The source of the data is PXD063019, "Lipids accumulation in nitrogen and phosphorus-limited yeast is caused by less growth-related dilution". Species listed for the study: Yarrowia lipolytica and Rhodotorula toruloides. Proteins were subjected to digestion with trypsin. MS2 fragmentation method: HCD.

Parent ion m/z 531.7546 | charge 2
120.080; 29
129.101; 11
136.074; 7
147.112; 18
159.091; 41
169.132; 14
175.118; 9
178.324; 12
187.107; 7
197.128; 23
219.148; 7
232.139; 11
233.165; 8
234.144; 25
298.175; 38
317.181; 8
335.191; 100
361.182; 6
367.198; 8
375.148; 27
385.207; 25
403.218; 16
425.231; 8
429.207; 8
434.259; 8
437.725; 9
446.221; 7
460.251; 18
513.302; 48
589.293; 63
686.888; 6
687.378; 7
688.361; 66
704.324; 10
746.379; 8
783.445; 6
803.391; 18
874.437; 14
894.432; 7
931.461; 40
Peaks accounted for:
175.118	y1
232.139	y2
361.182	y3
460.251	y4
589.293	y5
688.361	y6
874.437	y7
437.725	y7 2+
931.461	y8
375.148	b3
429.207	y7-NH3 2+
159.091	immonium W
Hits: {"MGWVEVEGR": "high"}
PTMs: none
Elemental formula: C46H71N13O14S
Monoisotopic mass: 1061.4964 Da
Intensity explained: 39%
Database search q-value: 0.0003